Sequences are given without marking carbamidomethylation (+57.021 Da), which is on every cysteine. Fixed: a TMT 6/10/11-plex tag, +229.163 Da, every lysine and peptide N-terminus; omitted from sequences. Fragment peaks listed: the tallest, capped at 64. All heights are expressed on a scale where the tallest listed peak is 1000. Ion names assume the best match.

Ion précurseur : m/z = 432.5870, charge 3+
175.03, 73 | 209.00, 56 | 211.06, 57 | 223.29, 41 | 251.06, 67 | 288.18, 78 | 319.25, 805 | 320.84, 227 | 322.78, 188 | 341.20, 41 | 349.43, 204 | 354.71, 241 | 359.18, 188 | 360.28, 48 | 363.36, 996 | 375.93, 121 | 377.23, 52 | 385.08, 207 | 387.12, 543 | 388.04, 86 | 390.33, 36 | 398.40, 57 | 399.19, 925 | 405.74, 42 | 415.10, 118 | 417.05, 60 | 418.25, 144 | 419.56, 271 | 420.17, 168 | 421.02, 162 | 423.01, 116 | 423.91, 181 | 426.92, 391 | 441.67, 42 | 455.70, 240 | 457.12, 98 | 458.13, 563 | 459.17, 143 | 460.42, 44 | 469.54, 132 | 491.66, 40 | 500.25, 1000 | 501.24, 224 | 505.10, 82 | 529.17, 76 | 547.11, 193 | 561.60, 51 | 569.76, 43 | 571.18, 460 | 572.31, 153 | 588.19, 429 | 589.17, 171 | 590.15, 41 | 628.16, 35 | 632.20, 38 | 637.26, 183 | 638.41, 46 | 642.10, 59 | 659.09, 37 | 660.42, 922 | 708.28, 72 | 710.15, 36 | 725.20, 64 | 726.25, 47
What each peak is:
ion	m/z
y1 +R	175.03
y3 +SP	359.18
y4 +V	458.13
y5 +L	571.18
b2 +NL	457.12
b3 +M	588.19
b4 +H	725.20
b4^2	363.36
b5^2 +L	419.56
b6^2 +V	469.54
y3 isotope	360.28
y4 isotope	459.17
y5 isotope	572.31
b3 isotope	589.17
Putative IDs:
- NLMHLVSPR (very likely, 95%)
Formula: C54[13C]4H99N16[15N]O14S
Intensity explained: 30%
Backbone bonds with an ion: 6 of 8
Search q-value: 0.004
Source protein: Beclin 1-associated autophagy-related key regulator (Atg14, Q8CDJ3)
Location: 377-385
Precursor neutral mass: 1294.739 Da
Order not fixed by the main ion series: N1-L2, S7-P8

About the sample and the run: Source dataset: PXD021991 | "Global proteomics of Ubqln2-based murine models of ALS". Species listed for the study: Homo sapiens and Mus musculus. Recorded for this sample: material: hippocampus; tmt channels: Ubqln2 knockout and wild type littermates mixed; method: TMT10-plex SPS-MS3, Orbitrap Fusion; fraction: 9. Digested with trypsin. Note that fragmentation was by CID. Fragment masses are of low resolution, good to about 0.5 m/z.